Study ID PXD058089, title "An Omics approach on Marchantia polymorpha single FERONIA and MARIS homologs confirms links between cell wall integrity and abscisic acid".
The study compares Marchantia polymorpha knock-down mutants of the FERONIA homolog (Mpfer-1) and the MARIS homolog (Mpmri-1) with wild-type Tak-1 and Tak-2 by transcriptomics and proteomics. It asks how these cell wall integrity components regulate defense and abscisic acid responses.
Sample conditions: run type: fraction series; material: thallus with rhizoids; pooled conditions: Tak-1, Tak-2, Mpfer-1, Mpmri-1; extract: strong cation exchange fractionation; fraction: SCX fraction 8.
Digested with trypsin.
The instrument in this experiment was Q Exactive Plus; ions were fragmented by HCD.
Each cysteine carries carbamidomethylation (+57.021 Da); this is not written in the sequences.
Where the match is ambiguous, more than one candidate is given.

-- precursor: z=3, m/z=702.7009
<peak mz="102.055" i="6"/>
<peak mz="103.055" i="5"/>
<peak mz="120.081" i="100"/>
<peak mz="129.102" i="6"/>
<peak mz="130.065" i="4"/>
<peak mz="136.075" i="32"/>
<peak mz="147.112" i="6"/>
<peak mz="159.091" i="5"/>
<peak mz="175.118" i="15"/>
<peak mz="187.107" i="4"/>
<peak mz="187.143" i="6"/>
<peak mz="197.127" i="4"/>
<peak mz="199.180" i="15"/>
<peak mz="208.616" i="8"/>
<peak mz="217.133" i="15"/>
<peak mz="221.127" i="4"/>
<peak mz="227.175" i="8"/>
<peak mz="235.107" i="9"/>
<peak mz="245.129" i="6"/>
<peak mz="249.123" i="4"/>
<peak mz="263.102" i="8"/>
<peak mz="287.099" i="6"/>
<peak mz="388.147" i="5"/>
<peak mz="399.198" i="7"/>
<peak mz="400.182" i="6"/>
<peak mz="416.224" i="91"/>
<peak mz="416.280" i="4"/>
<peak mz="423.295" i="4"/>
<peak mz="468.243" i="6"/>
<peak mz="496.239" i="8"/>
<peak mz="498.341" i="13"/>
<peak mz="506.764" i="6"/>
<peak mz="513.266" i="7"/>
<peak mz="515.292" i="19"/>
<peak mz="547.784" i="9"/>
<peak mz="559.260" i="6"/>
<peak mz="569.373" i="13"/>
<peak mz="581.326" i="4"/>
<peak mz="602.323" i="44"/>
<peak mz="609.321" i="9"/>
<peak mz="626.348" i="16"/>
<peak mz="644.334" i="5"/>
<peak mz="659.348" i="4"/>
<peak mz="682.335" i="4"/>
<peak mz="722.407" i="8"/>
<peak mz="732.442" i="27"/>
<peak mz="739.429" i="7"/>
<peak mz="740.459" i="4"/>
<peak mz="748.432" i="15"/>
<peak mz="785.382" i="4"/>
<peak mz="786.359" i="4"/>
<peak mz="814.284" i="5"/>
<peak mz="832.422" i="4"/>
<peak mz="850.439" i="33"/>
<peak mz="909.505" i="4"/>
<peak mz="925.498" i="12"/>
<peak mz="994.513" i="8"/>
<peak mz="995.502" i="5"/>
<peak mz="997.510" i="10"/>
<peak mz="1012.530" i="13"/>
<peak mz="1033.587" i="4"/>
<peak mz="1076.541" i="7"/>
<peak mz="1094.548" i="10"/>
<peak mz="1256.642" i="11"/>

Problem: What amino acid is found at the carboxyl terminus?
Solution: R = arginine.

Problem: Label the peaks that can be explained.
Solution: 175.118 = y1 +R, 416.224 = y4 +PSG, 208.616 = y4++, 515.292 = y5 +V, 602.323 = y6 +S, 850.439 = y8 +FT, 997.510 = y9 +F, 547.784 = y10++ +P, 227.175 = b2 +LL, 513.266 = b5 +DGN, 626.348 = b6 +I, 739.429 = b7 +L, 1012.530 = b10 +GDT, 1256.642 = b12 +PF, 399.198 = y4-NH3, 832.422 = y8-H2O, 1076.541 = y10-H2O, 496.239 = b5-NH3, 609.321 = b6-NH3, 722.407 = b7-NH3, 994.513 = b10-H2O, 995.502 = b10-NH3, 199.180 = a2, 187.107 = int SV, 197.127 = int VP, 217.133 = int PF-CO, 221.127 = int FT-CO, 245.129 = int PF, 249.123 = int FT, 287.099 = int DGN, 400.182 = int LDGN, 120.081 = immonium F

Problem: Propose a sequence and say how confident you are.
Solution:
- LLDGNILGDTPFFTSVPSGR [near certain, 99%]

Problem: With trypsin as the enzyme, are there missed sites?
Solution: Count: 0.

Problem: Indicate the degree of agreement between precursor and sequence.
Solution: The m/z should be 702.7004 in theory, so the error is +0.7 ppm.